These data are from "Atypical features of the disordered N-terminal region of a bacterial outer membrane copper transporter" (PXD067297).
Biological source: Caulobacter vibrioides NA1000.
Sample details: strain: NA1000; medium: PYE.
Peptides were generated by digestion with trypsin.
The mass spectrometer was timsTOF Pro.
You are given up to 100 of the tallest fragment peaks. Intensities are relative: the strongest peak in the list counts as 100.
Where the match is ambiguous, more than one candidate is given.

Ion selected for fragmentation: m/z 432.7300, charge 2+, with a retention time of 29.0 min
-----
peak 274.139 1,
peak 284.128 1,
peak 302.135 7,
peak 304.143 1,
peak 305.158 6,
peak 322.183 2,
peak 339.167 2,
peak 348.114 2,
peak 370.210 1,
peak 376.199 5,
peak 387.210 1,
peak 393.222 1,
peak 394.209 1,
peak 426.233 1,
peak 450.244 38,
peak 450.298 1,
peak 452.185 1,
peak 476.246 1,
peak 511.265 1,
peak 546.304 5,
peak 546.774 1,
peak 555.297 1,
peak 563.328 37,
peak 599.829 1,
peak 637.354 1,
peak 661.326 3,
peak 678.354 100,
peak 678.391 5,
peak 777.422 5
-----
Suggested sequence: SVDIGAFR - confident
PTMs: none
Elemental formula: C38H61N11O12
Monoisotopic mass: 863.4501 Da
Matched intensity: 89%
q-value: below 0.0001
Protein's organism: Caulobacter vibrioides
Specificity: one end was not made by the enzyme
Order not fixed by the main ion series: F7-R8
Ions assigned: a3 274.14, b3 302.14, y2-NH3 305.16, y2 322.18, y3-NH3 376.20, y3 393.22, y4 450.24, y5-NH3 546.30, y5 563.33, y6-NH3 661.33, y6 678.35, y7 777.42